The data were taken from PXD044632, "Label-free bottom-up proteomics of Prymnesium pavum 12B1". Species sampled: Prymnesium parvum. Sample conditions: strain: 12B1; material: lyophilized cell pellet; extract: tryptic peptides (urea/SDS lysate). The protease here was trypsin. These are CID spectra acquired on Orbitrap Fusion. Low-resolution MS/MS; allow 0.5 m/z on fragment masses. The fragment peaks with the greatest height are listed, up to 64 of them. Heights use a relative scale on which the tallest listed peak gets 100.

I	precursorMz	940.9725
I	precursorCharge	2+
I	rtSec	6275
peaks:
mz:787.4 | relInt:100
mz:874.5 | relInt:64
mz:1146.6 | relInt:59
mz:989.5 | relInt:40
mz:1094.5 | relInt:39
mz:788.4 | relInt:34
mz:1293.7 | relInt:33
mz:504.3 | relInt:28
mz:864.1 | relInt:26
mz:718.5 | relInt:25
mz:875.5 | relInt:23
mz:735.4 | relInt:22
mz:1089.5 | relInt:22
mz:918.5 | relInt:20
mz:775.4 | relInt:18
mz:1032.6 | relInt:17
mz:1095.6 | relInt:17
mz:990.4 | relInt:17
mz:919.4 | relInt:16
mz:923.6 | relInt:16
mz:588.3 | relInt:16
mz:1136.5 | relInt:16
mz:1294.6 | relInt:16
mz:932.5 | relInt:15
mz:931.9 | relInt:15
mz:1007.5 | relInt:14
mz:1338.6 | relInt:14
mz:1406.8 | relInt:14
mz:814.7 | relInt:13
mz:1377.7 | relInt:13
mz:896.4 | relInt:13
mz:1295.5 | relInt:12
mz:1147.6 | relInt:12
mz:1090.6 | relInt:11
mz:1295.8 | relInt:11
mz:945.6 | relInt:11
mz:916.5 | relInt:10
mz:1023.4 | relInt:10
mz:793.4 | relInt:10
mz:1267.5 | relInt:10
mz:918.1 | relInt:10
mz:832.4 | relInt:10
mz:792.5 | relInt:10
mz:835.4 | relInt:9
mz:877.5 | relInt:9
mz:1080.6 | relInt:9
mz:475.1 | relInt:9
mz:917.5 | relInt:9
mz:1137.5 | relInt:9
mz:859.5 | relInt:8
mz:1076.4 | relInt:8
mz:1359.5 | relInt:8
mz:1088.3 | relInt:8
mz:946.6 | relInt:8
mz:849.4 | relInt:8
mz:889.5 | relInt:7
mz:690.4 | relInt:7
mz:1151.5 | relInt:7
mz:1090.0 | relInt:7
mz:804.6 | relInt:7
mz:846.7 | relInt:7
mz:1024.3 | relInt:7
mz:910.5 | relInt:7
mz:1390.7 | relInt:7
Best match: NAAFALFGGSASPSVSELR 99%
PTMs: none
Elemental formula: C83H129N23O27
Precursor mass error: -6.6 ppm
Explained intensity: 68%
Backbone bonds with an ion: 10 of 18
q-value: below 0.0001
Species: Prymnesium parvum
Order taken from the database: N1-A5, S14-V15, S16-R19
Ion assignments: 504.3 y4+, 690.4 y6+, 787.4 y7+, 874.5 y8+, 945.6 y9+, 1032.6 y10+, 1089.5 y11+, 1146.6 y12+, 1293.7 y13+, 1406.8 y14+, 475.1 b5+, 588.3 b6+, 735.4 b7+, 792.5 b8+, 849.4 b9+, 1007.5 b11+, 1094.5 b12+, 1377.7 b15+, 718.5 b7-NH3+, 775.4 b8-NH3+, 832.4 b9-NH3+, 918.5 b10-H2O+, 989.5 b11-H2O+, 931.9 p-H2O++, 788.4 y7+ isotope, 875.5 y8+ isotope, 946.6 y9+ isotope, 990.4 b11-H2O+ isotope, 1095.6 b12+ isotope, 1147.6 y12+ isotope, 1294.6 y13+ isotope